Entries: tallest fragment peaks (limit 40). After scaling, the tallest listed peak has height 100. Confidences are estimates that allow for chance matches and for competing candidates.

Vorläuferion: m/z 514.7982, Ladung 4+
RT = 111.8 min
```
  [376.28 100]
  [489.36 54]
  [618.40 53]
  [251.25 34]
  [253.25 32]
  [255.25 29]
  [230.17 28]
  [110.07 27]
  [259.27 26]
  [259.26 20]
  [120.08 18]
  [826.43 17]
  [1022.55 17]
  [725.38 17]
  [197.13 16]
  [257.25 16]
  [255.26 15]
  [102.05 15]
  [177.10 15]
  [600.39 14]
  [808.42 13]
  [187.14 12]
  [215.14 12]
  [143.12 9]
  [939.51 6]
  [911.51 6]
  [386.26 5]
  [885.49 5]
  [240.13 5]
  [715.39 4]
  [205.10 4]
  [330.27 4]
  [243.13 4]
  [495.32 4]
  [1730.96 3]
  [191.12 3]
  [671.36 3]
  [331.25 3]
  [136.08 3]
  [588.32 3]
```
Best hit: HK(tmt)DDTITLDGIEIK(tmt)
ID confidence: 0.99
Runners-up: none found
PTMs: a TMT 6/10/11-plex tag on K2 and a TMT 6/10/11-plex tag on K14
Formula: C85[13C]8H156N20[15N]2O29
Monoisotopic mass: 2055.1618 Da
Mass error: +0.9 ppm
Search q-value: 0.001
Source protein: Uncharacterized protein (MGAL_10B032349, A0A8B6FAJ5)
Residues: 129-142
Species: Mytilus galloprovincialis
Residues the ladder does not order: H1-K2, T7-I11
Peaks accounted for: 376.28 (y1), 489.36 (y2), 618.40 (y3), 495.32 (b2), 725.38 (b4), 826.43 (b5), 939.51 (b6), 600.39 (y3-18), 808.42 (b5-18), 1022.55 (b7-18), 911.51 (a6), 187.14 (int(TI-28)), 197.13 (int(TI-18)), 215.14 (int(TI)), 243.13 (int(IE)), 588.32 (int(K(tmt)DD)), 102.05 (immonium E), 110.07 (immonium H), 230.17 (whole tag)

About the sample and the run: Species: Mytilus galloprovincialis. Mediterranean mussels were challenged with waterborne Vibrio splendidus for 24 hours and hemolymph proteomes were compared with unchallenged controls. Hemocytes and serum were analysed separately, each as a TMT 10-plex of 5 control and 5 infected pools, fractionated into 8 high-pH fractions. Recorded for this sample: run type: fraction series; material: hemocytes; tmt mix: 5 control and 5 Vibrio splendidus infected pools; fraction: high pH fraction 4. Enzyme: trypsin. For these measurements the instrument was LTQ Orbitrap Elite.